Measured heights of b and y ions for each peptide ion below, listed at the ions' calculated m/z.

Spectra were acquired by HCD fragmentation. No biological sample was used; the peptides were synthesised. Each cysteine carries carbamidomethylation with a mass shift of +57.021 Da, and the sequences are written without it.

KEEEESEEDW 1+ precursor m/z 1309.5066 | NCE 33
205.097 [11] "y1"
258.145 [24] "b2"
320.124 [14] "y2"
387.187 [32] "b3"
449.167 [5] "y3"
516.230 [43] "b4"
578.209 [3] "y4"
645.273 [68] "b5"
665.241 [4] "y5"
732.305 [41] "b6"
794.284 [2] "y6"
861.347 [57] "b7"
923.326 [3] "y7"
990.390 [54] "b8"
1052.369 [2] "y8"
1105.417 [100] "b9"

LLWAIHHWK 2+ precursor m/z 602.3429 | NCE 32
147.113 [16] "y1"
227.175 [53] "b2"
304.159 [1] "y4²⁺"
333.192 [28] "y2"
360.701 [3] "y5²⁺"
396.219 [7] "y6²⁺"
413.255 [17] "b3"
470.251 [46] "y3"
484.292 [20] "b4"
489.259 [100] "y7²⁺"
529.290 [1] "b8²⁺"
545.801 [34] "y8²⁺"
597.376 [3] "b5"
607.310 [43] "y4"
720.394 [39] "y5"
734.435 [8] "b6"
791.431 [72] "y6"
871.494 [8] "b7"
977.510 [89] "y7"
1057.573 [4] "b8"
1090.594 [7] "y8"

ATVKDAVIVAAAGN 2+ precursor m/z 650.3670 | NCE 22
133.061 [9] "y1"
190.082 [14] "y2"
261.119 [23] "y3"
332.156 [17] "y4"
399.740 [1] "b8²⁺"
403.194 [24] "y5"
449.274 [21] "b9²⁺"
484.792 [80] "b10²⁺"
502.262 [13] "y6"
520.311 [100] "b11²⁺"
555.830 [41] "b12²⁺"
584.340 [15] "b13²⁺"
586.320 [2] "b6"
615.346 [5] "y7"
685.388 [6] "b7"
798.472 [10] "b8"
897.540 [14] "b9"
968.578 [9] "b10"
1039.615 [10] "b11"
1110.652 [4] "b12"
1167.673 [2] "b13"

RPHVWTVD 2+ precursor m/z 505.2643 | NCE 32
134.045 [12] "y1"
233.113 [39] "y2"
245.648 [6] "b4²⁺"
254.161 [52] "b2"
334.161 [4] "y3"
338.688 [58] "b5²⁺"
389.211 [100] "b6²⁺"
391.220 [33] "b3"
438.746 [7] "b7²⁺"
490.288 [79] "b4"
676.368 [55] "b5"
756.367 [2] "y6"
777.415 [98] "b6"
876.484 [6] "b7"

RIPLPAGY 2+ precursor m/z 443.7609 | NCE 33
182.081 [55] "y1"
239.103 [33] "y2"
270.192 [12] "b2"
289.195 [5] "b5²⁺"
310.140 [3] "y3"
367.245 [1] "b3"
407.193 [15] "y4"
480.329 [100] "b4"
577.382 [2] "b5"
648.419 [36] "b6"
705.441 [34] "b7"

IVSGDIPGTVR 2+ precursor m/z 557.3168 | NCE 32
175.119 [6] "y1"
213.160 [19] "b2"
265.158 [1] "y5²⁺"
300.192 [2] "b3"
432.257 [2] "y4"
472.240 [3] "b5"
529.309 [34] "y5"
642.393 [29] "y6"
757.420 [4] "y7"
814.442 [11] "y8"
901.474 [100] "y9"
1000.542 [9] "y10"

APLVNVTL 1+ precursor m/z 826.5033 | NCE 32
132.102 [7] "y1"
169.097 [39] "b2"
233.150 [19] "y2"
282.181 [100] "b3"
381.250 [59] "b4"
495.293 [70] "b5"
545.329 [6] "y5"
594.361 [59] "b6"
695.409 [13] "b7"

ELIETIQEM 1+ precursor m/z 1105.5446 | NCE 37
150.058 [17] "y1"
243.134 [100] "b2"
356.218 [23] "b3"
485.261 [7] "b4"
586.308 [5] "b5"

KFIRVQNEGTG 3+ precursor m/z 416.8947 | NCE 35
177.087 [81] "y2"
273.182 [7] "b4²⁺"
276.171 [12] "b2"
322.716 [9] "b5²⁺"
386.745 [23] "b6²⁺"
389.255 [7] "b3"
443.767 [100] "b7²⁺"
508.288 [42] "b8²⁺"
536.799 [47] "b9²⁺"
545.356 [12] "b4"
587.322 [2] "b10²⁺"
772.483 [14] "b6"
886.526 [9] "b7"
1072.590 [9] "b9"

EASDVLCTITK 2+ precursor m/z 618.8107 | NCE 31
147.113 [8] "y1"
201.087 [15] "b2"
248.160 [25] "y2"
288.119 [2] "b3"
361.245 [10] "y3"
368.207 [1] "y6²⁺"
403.146 [7] "b4"
462.292 [20] "y4"
502.214 [3] "b5"
622.323 [68] "y5"
735.407 [100] "y6"
834.475 [29] "y7"
949.502 [19] "y8"
1036.534 [38] "y9"
1107.571 [3] "y10"